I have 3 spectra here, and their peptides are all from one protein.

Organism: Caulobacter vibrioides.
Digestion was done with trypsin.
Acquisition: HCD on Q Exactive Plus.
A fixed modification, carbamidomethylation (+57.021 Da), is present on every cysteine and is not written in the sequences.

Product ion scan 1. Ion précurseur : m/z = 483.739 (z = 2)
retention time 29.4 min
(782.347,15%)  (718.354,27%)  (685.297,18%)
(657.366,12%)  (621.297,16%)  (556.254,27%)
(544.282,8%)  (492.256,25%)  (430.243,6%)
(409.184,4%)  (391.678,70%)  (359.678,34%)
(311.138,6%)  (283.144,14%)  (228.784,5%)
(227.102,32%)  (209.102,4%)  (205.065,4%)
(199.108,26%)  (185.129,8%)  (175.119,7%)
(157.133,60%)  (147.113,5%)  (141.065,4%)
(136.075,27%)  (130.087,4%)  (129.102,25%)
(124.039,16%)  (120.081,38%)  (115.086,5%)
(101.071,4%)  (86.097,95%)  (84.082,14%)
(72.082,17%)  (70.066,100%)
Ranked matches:
1) ALPEFSM(ox)R, probability 0.99
Ions assigned: y1 175.119; y3 409.184; y4 556.254; y5 685.297; y6 782.347; y6^2+ 391.678; b2 185.129; y4-CH4SO 492.256; y5-CH4SO 621.297; y6-CH4SO 718.354; y6-CH4SO^2+ 359.678; a2 157.133; PE-CO internal 199.108; PE internal 227.102; Imm-P 70.066; Imm-L/I 86.097; Imm-F 120.081

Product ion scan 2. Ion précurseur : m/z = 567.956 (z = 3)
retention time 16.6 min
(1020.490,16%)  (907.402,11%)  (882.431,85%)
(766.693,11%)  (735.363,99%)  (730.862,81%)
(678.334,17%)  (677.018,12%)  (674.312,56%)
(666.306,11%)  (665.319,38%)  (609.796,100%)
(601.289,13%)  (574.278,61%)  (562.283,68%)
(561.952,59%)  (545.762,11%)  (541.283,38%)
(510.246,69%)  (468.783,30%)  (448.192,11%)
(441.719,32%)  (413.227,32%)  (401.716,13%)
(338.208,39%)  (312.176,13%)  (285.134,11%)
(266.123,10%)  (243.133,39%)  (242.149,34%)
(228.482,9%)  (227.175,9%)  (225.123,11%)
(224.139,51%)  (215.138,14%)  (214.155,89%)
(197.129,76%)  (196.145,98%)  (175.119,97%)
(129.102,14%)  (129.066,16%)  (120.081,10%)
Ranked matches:
1) QLLEAGAHFGHQTHR, probability 0.99
Ions assigned: y1 175.119; y2 312.176; y3 413.227; y4 541.283; y6 735.363; y7 882.431; y7^2+ 441.719; y8^2+ 510.246; y9^2+ 545.762; y10^2+ 574.278; y11^2+ 609.796; y12^2+ 674.312; y13^2+ 730.862; b2 242.149; y11-NH3^2+ 601.289; b2-H2O 224.139; b2-NH3 225.123; b3-NH3 338.208; b8-H2O^2+ 401.716; a2 214.155; parent-H2O^3+ 561.952; parent-NH3^3+ 562.283; AG internal 129.066; LE-CO internal 215.138; LL internal 227.175; LE internal 243.133; HQ internal 266.123; HF internal 285.134; Imm-F 120.081

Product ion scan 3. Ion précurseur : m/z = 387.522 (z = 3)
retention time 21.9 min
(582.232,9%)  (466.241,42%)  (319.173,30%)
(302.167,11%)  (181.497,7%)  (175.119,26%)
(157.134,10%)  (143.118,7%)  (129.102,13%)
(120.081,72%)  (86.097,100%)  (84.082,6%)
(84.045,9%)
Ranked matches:
1) M(ox)DRYIFGSR, probability 0.99
Ions assigned: y1 175.119; y3 319.173; y4 466.241; b4 582.232; Imm-L/I 86.097; Imm-F 120.081

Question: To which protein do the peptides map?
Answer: Small ribosomal subunit protein uS2 (rpsB, B8GWS3).

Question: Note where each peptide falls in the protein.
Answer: ALPEFSMR (2-9), QLLEAGAHFGHQTHR (10-24), MDRYIFGSR (29-37).

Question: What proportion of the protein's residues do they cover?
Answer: Coverage = 32/268 residues = 12%.